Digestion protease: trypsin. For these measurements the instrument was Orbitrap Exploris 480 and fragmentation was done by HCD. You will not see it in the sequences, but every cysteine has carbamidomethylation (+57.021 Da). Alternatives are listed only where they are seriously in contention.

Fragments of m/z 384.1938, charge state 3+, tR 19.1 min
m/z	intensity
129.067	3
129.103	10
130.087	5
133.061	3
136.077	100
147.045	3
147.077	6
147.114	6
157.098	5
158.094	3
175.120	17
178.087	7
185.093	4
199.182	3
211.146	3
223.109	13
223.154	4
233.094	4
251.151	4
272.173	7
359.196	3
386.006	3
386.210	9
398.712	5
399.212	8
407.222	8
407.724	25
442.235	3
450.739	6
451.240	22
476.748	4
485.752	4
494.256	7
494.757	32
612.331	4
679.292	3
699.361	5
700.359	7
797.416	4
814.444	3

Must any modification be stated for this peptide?
No, there is none to report.

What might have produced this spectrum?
{"YSSPSSNRPR": "firm"}

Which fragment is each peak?
136.08 is immonium Y, 157.10 is int. SP-CO, 158.09 is y1-NH3, 175.12 is y1, 185.09 is int. SP, 223.11 is a2, 233.09 is b2-H2O, 272.17 is y2, 398.71 is y7-NH3 2+, 407.22 is y7 2+, 450.74 is y8 2+, 494.26 is y9 2+, 612.33 is y5-NH3, 699.36 is y6-NH3

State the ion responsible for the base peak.
m/z 136.077 is immonium Y: the immonium ion of tyrosine.